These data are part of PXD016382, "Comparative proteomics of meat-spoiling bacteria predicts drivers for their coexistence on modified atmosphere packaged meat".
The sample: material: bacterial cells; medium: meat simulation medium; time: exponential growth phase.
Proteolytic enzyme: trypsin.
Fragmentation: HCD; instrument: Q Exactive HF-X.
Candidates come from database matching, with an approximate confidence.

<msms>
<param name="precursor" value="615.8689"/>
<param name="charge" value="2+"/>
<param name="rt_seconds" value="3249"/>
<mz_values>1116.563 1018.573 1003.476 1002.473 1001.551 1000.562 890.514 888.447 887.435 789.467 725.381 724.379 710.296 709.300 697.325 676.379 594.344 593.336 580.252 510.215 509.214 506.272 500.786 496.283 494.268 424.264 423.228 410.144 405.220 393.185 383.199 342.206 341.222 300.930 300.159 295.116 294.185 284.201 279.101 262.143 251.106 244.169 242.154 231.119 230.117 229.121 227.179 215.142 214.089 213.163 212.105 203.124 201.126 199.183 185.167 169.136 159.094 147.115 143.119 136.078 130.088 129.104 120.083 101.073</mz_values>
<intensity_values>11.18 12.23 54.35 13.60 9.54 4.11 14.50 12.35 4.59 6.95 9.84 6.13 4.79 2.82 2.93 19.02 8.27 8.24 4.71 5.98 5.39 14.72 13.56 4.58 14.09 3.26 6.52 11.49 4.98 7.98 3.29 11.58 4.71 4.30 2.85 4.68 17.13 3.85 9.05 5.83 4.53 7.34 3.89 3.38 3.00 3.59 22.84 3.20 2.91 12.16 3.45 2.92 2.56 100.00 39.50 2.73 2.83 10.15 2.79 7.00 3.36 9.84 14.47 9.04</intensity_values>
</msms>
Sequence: VIQTIGILMDK
Estimated confidence: firm
Modified residues: none; Calculated monoisotopic mass: 1229.7053 Da; Bond coverage: 8 of 10
Labelled peaks: 101.073 is Imm-Q, 129.104 is y1-H2O, 130.088 is y1-NH3, 147.115 is y1, 185.167 is a2, 213.163 is b2, 262.143 is y2, 284.201 is int(IGI), 341.222 is b3, 393.185 is y3, 424.264 is b4-H2O, 500.786 is y9-H2O^2, 506.272 is y4, 676.379 is y6, 789.467 is y7, 890.514 is y8, 1000.562 is y9-H2O, 1001.551 is y9-NH3, 1018.573 is y9
Further peaks fit a co-eluting peptide: IIDYMVAEFK (2+), giving 227.179 is b2, 294.185 is y2, 342.206 is b3, 423.228 is y3, 494.268 is y4, 593.336 is y5, 724.379 is y6, 1002.473 is y8